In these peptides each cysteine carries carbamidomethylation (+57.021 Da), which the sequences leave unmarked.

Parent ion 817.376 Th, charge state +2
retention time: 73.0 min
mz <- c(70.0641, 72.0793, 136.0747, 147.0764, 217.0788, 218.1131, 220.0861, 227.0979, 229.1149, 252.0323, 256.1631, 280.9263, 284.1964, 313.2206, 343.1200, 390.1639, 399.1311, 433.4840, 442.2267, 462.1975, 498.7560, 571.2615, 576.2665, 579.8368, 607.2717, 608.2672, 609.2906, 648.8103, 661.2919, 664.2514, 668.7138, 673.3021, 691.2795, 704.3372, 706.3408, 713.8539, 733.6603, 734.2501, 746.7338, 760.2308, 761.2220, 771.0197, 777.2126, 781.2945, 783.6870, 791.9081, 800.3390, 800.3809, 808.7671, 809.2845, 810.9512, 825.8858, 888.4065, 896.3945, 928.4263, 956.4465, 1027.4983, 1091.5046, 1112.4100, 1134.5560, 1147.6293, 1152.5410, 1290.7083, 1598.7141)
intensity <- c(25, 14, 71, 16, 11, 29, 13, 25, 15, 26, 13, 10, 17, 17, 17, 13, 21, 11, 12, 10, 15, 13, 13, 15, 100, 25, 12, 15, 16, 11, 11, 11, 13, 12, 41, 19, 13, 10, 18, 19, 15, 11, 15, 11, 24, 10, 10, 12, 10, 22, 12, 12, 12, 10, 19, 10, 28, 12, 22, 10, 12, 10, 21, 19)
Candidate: AAEDLADIEVPEYAQ (confidence 0.60); alternatively something unlisted (confidence 0.40)
Ions assigned:
  607.2717 y5+
  136.0747 Imm-Y
  706.3408 y6+
  218.1131 y2+
  1027.4983 b10+
  70.0641 Imm-P
  928.4263 b9+
  147.0764 y1+
  72.0793 Imm-V
  390.1639 PEY internal

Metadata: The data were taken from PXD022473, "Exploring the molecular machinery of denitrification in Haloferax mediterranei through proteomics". Source organism: Haloferax mediterranei ATCC 33500. Protease: trypsin. Fragmentation type: CID.